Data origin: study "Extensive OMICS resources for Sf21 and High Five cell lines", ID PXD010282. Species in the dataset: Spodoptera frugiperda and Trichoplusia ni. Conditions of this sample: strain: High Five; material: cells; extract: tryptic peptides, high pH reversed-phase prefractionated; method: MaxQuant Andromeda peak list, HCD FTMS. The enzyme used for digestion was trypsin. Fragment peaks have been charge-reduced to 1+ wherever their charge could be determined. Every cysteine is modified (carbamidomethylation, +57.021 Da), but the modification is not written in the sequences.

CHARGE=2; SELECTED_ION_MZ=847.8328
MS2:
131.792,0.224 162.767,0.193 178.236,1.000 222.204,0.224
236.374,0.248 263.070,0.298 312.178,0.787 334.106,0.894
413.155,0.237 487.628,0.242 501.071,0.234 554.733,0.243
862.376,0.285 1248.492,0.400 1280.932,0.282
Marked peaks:
  312.178 y2 +HR
  1248.492 y10
  263.070 b2 +M(ox)D
  334.106 b3 +A
Top hit: M(ox)DALMNTDNDMDHR - high
Molecular formula: C64H103N21O27S3
Monoisotopic mass: 1693.6494 Da
Share of listed intensity explained: 41%
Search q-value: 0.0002
Protein: Uncharacterized protein DDB_G0284459-like isoform X1 (LOC113502792, A0A7E5WHX9)
Residues: 333-346
Protein's organism: Trichoplusia ni
Stretches of unproven order: M1-D2, M5-D12, H13-R14